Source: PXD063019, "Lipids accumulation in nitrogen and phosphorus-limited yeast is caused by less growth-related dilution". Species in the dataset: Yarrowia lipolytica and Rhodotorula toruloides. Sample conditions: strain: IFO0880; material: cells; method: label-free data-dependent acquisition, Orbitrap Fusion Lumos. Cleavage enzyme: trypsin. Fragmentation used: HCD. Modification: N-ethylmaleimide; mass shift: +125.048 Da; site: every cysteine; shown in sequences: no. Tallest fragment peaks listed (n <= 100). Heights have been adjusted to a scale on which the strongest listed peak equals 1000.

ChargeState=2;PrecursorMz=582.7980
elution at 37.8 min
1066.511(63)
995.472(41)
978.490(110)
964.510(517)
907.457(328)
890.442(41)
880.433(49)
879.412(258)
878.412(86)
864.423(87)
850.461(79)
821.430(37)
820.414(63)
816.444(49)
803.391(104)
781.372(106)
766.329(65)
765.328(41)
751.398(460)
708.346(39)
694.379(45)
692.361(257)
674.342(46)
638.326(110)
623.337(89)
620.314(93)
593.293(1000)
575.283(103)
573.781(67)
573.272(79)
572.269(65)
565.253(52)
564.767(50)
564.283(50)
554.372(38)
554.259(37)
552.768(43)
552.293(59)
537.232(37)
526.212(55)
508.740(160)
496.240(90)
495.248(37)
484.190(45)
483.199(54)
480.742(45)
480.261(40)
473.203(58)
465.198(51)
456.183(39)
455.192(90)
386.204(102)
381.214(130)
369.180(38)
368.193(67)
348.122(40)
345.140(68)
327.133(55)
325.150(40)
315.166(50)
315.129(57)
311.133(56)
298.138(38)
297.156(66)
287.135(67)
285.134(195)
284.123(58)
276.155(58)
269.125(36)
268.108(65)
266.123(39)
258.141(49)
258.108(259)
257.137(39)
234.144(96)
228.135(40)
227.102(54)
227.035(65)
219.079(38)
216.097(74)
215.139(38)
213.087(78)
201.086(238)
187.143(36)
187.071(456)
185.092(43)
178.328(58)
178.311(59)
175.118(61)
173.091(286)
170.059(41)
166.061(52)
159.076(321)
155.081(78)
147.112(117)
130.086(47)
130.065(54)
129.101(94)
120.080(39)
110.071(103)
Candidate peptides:
1. AEGGVGAAYIEK, 50%
2. AEGGVGAAYLEK, 50%
The sequence fits with Ile and with Leu.
Observed mass: 1163.581 Da
Explained peaks under the best match: 129.101 -> y1-H2O+ | 130.086 -> y1-NH3+ | 147.112 -> y1+ | 173.091 -> a2+ | 201.086 -> b2+ | 228.135 -> internal-VGA | 258.108 -> b3+ | 258.141 -> y2-H2O+ | 276.155 -> y2+ | 287.135 -> a4+ | 315.129 -> b4+ | 552.293 -> y4+ | 623.337 -> y5+ | 694.379 -> y6+ | 751.398 -> y7+ | 850.461 -> y8+ | 964.510 -> y10+